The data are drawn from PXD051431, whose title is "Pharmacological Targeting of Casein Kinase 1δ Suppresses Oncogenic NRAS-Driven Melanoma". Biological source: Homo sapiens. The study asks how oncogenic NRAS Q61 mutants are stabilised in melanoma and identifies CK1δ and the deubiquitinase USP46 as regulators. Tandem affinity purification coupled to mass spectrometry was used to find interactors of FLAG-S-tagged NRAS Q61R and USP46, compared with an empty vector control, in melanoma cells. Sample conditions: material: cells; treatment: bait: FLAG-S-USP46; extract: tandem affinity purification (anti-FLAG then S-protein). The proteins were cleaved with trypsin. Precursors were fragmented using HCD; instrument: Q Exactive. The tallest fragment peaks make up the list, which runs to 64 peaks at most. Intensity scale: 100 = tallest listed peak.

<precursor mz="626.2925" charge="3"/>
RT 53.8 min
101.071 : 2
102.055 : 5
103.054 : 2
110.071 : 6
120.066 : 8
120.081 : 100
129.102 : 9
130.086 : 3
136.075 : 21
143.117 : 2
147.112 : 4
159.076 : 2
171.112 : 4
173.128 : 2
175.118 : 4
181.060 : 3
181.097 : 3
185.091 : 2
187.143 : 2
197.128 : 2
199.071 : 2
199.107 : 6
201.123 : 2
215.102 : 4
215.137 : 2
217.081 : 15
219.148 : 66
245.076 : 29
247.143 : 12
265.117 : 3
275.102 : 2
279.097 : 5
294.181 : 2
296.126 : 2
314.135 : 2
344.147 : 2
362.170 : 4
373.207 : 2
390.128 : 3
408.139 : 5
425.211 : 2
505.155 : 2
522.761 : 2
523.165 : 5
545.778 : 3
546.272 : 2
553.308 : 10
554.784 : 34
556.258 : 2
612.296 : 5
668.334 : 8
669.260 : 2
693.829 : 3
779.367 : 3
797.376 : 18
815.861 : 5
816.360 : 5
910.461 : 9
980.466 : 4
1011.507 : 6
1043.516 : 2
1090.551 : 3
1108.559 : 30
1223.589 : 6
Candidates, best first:
1. FVDEYDPTIEDSYRK: very high
Modifications: none; Formula: C84H121N19O30; Calculated mass: 1875.8527 Da; Mass error: +1.6 ppm; Intensity explained: 88%; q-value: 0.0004; Neutral mass: 1875.856 Da
Peak labels:
E immonium: 102.055
F immonium: 120.081
y1-H2O: 129.102
y1-NH3: 130.086
Y immonium: 136.075
y1: 147.112
int(PT-CO): 171.112
int(PT-H2O): 181.097
int(TI-CO): 187.143
int(TI-H2O): 197.128
int(PT): 199.107
int(VD): 215.102
int(TI): 215.137
int(DE-CO): 217.081
a2: 219.148
int(DE): 245.076
b2: 247.143
int(YD): 279.097
int(DPT): 314.135
int(VDE): 344.147
b3: 362.170
int(DEY-H2O): 390.128
int(DEY): 408.139
int(DEYD): 523.165
y9-H2O^2+: 545.778
y9-NH3^2+: 546.272
y4: 553.308
y9^2+: 554.784
int(PTIED): 556.258
y10^2+: 612.296
y5: 668.334
y11^2+: 693.829
y6-H2O: 779.367
y6: 797.376
y13^2+: 815.861
y13^2+ M+1: 816.360
y7: 910.461
y8: 1011.507
y9-H2O: 1090.551
y9: 1108.559
y10: 1223.589